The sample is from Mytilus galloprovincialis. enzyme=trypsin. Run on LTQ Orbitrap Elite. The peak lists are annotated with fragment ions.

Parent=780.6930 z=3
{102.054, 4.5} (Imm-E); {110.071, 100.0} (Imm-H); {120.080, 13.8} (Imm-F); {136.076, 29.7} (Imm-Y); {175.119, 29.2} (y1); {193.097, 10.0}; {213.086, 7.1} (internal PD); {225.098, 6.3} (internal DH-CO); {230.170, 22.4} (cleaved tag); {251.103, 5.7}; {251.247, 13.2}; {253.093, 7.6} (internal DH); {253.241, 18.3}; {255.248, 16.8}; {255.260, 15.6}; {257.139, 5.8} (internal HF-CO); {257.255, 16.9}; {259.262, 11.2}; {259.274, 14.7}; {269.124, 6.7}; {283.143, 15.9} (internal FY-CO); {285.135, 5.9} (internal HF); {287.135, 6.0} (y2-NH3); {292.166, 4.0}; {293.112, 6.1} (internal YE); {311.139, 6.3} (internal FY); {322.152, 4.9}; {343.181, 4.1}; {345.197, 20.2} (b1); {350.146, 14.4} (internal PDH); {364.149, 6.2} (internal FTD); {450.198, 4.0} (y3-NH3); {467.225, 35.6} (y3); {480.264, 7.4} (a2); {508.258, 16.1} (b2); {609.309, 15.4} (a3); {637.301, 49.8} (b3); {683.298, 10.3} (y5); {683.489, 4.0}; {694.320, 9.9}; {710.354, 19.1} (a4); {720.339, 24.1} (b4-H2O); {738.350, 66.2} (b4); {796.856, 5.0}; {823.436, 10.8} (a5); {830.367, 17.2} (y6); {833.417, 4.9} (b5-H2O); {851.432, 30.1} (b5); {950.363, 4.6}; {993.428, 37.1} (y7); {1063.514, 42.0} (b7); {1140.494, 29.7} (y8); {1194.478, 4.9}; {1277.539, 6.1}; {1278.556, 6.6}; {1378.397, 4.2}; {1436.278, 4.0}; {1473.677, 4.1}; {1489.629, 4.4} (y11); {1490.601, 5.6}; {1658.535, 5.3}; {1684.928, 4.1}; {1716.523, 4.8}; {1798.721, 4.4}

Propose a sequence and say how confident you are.
(tmt)-DYETLPDHFYFTDYER
Assignment confidence: confident

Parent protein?
FAM20 C-terminal domain-containing protein (MGAL_10B039958, A0A8B6DT47), residues 236 to 251.

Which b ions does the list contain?
b1, b2, b3, b4, b5 and b7.

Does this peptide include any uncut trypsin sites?
Missed cleavages: none.

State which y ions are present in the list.
y1, y3, y5, y6, y7, y8 and y11.